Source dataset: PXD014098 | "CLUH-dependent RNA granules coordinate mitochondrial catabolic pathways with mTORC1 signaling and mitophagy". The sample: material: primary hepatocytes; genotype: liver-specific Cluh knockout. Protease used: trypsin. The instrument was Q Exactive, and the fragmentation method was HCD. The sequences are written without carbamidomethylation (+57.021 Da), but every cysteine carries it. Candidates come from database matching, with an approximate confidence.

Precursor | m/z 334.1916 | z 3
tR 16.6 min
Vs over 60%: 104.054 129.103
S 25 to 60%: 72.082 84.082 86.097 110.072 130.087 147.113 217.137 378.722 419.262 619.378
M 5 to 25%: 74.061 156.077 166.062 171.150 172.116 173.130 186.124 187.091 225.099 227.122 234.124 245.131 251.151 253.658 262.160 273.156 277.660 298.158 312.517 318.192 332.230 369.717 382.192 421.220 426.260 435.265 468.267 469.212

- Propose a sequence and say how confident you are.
  MIHSLSGKK (confident)

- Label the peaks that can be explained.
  {"y1": 147.11, "y1^2": 74.06, "y3": 332.23, "y4": 419.26, "y6": 619.38, "y7^2": 378.72, "y8^2": 435.27, "b2": 245.13, "b3": 382.19, "y1-18": 129.10, "y1-17": 130.09, "y7-18^2": 369.72, "y8-18^2": 426.26, "b2-18": 227.12, "a2": 217.14, "internal GK": 186.12, "internal HS": 225.10, "internal IH": 251.15, "internal SGK": 273.16, "imm(K-17)": 84.08, "imm(L/I)": 86.10, "imm(M)": 104.05, "imm(H)": 110.07}

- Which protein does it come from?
  Kynurenine 3-monooxygenase (Kmo, Q91WN4), residues 86 to 94.

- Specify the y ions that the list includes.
  y1, y3, y4, y6, y7 and y8.

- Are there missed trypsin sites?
  1, after K8.

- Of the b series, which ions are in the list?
  b2 and b3.